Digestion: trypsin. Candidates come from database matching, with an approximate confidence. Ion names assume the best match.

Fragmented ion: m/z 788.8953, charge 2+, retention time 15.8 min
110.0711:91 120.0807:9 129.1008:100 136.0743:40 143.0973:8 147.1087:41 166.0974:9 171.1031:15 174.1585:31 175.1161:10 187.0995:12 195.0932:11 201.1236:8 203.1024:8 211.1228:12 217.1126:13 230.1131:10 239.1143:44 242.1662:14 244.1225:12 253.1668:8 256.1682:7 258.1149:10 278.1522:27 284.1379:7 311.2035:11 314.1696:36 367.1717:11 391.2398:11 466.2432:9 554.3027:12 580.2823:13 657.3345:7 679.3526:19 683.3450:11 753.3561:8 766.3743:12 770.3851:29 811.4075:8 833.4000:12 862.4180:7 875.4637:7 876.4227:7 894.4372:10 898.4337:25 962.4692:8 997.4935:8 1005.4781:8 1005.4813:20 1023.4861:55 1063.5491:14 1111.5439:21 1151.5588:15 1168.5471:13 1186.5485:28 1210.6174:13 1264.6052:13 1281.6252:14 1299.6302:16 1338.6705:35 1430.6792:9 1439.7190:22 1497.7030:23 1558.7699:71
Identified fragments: 129.1008 -> y1-H2O; 110.0711 -> imm H; 1023.4861 -> b10; 239.1143 -> b2; 136.0743 -> imm Y; 1338.6705 -> y12; 1186.5485 -> b11; 278.1522 -> y2; 898.4337 -> y7; 1439.7190 -> y13; 1111.5439 -> y9; 679.3526 -> b7; 1299.6302 -> b12; 1210.6174 -> y10; 1264.6052 -> y11-NH3; 580.2823 -> b6; 1168.5471 -> b11-H2O; 211.1228 -> a2; 766.3743 -> b8; 554.3027 -> y4; 367.1717 -> b4; 683.3450 -> y5; 391.2398 -> y3; 894.4372 -> b9; 230.1131 -> int(TGA); 1430.6792 -> b13; 466.2432 -> b5; 811.4075 -> y6; 997.4935 -> y8; 1005.4781 -> b10-H2O; 876.4227 -> b9-H2O
Assignment: HTGAVNVSQEYLMK - 0.99
PTMs: none | Elemental formula: C68H109N19O22S | Precursor mass error: +2.9 ppm | Bond coverage: 12 of 13 | Precursor neutral mass: 1575.776 Da